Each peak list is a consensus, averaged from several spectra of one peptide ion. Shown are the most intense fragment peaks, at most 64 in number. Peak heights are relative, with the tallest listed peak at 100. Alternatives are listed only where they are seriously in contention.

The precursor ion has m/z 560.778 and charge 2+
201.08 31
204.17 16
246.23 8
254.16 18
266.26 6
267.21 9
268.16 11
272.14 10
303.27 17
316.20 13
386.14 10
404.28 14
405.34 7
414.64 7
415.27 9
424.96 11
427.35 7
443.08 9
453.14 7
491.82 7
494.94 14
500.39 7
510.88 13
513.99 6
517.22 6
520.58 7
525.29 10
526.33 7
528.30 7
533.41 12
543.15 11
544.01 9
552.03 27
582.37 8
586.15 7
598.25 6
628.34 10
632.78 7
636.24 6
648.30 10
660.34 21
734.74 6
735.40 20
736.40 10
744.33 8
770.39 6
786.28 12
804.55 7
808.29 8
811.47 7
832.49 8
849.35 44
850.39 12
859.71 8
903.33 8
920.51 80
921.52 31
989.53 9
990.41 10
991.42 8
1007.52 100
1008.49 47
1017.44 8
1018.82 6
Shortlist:
#1 ISANSDETVGK - 99%
Modifications: none; Calculated mass: 1119.5408 Da; Intensity explained: 58%; Bond coverage: 9 of 10; Protein: Chaperonin GroEL (groEL, P0A6F5); Location: 150-160; Species: Escherichia coli; Order not fixed by the main ion series: G10-K11
Annotated peaks: {"b2": 201.08, "y2": 204.17, "b3-H2O": 254.16, "y5^2": 267.21, "b3": 272.14, "y3": 303.27, "b4": 386.14, "y4": 404.28, "y5": 533.41, "precursor-H2O^2": 552.03, "y6": 648.30, "y7": 735.40, "y7 M+1": 736.40, "y8": 849.35, "y8 M+1": 850.39, "y9": 920.51, "y9 M+1": 921.52, "y10-H2O": 989.53, "y10": 1007.52, "y10 M+1": 1008.49}

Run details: Sample: Escherichia coli. Fragmentation was carried out by HCD. Fragment tolerance: 0.5 m/z.